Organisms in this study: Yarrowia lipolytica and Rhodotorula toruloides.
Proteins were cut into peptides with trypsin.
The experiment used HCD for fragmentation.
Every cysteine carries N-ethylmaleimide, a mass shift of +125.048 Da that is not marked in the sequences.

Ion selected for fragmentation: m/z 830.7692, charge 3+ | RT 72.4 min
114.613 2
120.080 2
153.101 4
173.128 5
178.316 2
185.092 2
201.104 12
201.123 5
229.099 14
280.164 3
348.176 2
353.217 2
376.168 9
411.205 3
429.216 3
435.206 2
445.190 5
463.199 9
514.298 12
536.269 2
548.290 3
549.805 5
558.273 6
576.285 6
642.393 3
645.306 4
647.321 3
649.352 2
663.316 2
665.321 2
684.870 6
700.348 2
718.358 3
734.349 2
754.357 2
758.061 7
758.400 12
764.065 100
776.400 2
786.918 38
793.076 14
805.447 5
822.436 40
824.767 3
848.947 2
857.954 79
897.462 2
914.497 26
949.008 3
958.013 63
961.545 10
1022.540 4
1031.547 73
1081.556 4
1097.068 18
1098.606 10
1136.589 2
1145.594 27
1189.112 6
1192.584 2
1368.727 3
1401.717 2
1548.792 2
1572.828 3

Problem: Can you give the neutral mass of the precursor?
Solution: Mass (neutral) 2489.286 Da, computed as (m/z − 1.00728) × 3.

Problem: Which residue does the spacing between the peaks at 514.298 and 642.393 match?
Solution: The residue matching the gap of 128.095 is lysine (K), residue mass 128.095.

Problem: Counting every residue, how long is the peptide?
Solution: It contains 24 residues.

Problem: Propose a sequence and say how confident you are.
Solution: ISPMFSIAAGFGNVHGVYKPGNVK
Match confidence: 0.99

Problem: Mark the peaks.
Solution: 120.080 [immonium F] | 173.128 [a2] | 185.092 [SP internal] | 201.104 [PM-CO internal] | 201.123 [b2] | 229.099 [PM internal] | 280.164 [b3-H2O] | 376.168 [PMF internal] | 411.205 [b4-H2O] | 429.216 [b4] | 463.199 [SPMF internal] | 514.298 [y5] | 548.290 [a5] | 549.805 [y10²⁺] | 558.273 [b5-H2O] | 576.285 [b5] | 642.393 [y6] | 645.306 [b6-H2O] | 647.321 [PMFSIA internal] | 663.316 [b6] | 684.870 [y13²⁺] | 758.400 [y14²⁺] | 764.065 [y22³⁺] | 776.400 [b7] | 786.918 [y15²⁺] | 793.076 [y23³⁺] | 822.436 [y16²⁺] | 824.767 [precursor-H2O³⁺] | 857.954 [y17²⁺] | 914.497 [y18²⁺] | 949.008 [y19-H2O²⁺] | 958.013 [y19²⁺] | 961.545 [y9] | 1022.540 [y20-H2O²⁺] | 1031.547 [y20²⁺] | 1097.068 [y21²⁺] | 1098.606 [y10] | 1136.589 [y22-H2O²⁺] | 1145.594 [y22²⁺] | 1189.112 [y23²⁺] | 1368.727 [y13] | 1572.828 [y15]